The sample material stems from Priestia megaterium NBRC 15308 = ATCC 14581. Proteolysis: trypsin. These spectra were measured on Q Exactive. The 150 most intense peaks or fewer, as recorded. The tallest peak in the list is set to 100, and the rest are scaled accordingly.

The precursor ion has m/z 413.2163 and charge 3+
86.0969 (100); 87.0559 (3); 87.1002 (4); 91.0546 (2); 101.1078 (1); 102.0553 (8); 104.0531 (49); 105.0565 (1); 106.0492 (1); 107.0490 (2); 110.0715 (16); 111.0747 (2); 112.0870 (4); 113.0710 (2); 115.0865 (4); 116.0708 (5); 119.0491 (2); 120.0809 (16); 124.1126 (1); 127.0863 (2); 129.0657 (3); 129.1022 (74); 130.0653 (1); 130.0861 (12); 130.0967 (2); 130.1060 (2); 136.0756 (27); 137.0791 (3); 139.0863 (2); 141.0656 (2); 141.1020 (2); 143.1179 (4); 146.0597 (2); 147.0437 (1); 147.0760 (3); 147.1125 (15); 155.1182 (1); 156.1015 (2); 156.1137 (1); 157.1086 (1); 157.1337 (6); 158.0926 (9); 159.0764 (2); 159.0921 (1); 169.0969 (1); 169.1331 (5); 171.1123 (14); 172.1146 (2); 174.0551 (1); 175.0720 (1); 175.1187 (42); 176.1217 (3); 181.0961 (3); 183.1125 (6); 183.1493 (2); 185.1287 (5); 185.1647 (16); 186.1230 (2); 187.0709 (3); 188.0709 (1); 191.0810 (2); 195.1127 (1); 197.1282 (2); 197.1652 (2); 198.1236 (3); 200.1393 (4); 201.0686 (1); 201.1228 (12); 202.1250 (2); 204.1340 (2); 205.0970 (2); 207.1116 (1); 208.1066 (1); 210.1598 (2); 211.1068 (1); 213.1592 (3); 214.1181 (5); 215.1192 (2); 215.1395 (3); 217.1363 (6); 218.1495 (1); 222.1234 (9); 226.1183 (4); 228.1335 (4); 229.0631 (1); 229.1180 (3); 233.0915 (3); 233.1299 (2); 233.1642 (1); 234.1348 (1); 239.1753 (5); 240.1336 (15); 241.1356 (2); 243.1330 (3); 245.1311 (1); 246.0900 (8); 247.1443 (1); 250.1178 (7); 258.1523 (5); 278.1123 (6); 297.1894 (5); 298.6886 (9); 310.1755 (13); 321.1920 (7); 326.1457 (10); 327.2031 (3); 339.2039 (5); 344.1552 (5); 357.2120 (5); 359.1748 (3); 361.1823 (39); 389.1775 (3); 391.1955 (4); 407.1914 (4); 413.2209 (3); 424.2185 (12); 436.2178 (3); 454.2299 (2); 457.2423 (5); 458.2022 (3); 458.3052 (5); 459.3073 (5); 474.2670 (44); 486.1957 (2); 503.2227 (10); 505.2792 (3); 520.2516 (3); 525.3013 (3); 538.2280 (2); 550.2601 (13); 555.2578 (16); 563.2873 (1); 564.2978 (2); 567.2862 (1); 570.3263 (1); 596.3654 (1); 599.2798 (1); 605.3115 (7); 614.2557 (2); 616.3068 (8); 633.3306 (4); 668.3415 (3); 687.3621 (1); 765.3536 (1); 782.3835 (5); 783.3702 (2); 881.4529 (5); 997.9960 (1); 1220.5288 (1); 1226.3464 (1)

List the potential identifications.
KNYNLMIGER - almost certain

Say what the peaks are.
  175.1187 y1
  361.1823 y3
  181.0961 y3²⁺
  474.2670 y4
  605.3115 y5
  520.2516 b4
  633.3306 b5
  157.1086 y1-H2O
  158.0926 y1-NH3
  344.1552 y3-NH3
  457.2423 y4-NH3
  226.1183 b2-NH3
  113.0710 b2-H2O²⁺
  389.1775 b3-NH3
  503.2227 b4-NH3
  616.3068 b5-NH3
  101.1078 a1
  143.1179 int. IG-CO
  159.0764 int. GE-CO
  171.1123 int. IG
  187.0709 int. GE
  200.1393 int. NL-CO
  217.1363 int. LM-CO
  228.1335 int. NL
  245.1311 int. LM
  250.1178 int. NY-CO
  278.1123 int. NY
  359.1748 int. NLM
  391.1955 int. YNL
  86.0969 imm(L/I)
  87.0559 imm(N)
  102.0553 imm(E)
  104.0531 imm(M)
  112.0870 imm(R-NH3)
  136.0756 imm(Y)
  87.1002 imm(L/I) M+1
  105.0565 imm(M) M+1
  137.0791 imm(Y) M+1
  172.1146 int. IG M+1
  176.1217 y1 M+1
Probably mixed in: VEKVNIMNYK [z=3] - y1 147.1125, b2 229.1180, y2 310.1755, b3 357.2120, y3 424.2185, y4 555.2578, b5 570.3263, y5 668.3415, y6 782.3835, y7 881.4529